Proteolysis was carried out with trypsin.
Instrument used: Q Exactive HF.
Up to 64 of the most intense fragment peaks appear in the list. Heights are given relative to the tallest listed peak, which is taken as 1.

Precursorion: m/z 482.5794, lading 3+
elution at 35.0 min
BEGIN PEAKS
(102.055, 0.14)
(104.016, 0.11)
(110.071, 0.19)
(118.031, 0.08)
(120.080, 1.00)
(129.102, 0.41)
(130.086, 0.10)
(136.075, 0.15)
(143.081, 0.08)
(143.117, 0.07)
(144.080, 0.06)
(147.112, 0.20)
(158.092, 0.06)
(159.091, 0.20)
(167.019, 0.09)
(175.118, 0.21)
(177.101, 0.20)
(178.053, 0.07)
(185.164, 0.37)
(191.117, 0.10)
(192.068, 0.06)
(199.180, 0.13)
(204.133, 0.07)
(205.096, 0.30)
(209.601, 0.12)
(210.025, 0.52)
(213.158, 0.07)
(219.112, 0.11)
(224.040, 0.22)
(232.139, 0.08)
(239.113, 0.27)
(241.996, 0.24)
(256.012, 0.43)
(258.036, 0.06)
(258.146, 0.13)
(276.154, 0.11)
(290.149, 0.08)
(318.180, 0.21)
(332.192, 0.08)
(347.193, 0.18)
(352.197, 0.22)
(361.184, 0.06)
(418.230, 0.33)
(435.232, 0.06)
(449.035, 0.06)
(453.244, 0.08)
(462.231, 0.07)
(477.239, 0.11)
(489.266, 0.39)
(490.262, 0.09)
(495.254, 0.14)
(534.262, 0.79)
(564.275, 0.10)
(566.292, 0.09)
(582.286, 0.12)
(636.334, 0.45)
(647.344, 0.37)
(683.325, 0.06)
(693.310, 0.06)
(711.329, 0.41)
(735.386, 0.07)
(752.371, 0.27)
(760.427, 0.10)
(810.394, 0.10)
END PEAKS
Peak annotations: y(1) at 147.112, y(2) at 276.154, y(3) at 347.193, y(4) at 418.230, y(5) at 489.266, y(6) at 636.334, b(2) at 239.113, b(3) at 352.197, b(4) at 453.244, b(5) at 582.286, b(6) at 711.329, b(7) at 810.394, y(1)-H2O at 129.102, y(1)-NH3 at 130.086, y(2)-H2O at 258.146, b(4)-H2O at 435.232, b(5)-H2O at 564.275, int FAA at 290.149, int FAAA at 361.184, imm. E at 102.055, imm. H at 110.071, imm. F at 120.080
Candidate sequences:
- THLTEEVFAAAEK - 0.99
Formula: C64H100N16O22
Precursor error: -2.4 ppm
Explained intensity: 43%
Bonds covered: 11 of 12
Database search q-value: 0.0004
Neutral mass: 1444.716 Da
Residues the ladder does not order: T1-H2
Likely interfering peptide: GFLIGGTSGR (2+, m/z 482.76): y(1) at 175.118, b(2) at 205.096, y(2) at 232.139, b(3) at 318.180, y(5) at 477.239, y(6) at 534.262, y(7) at 647.344, y(8) at 760.427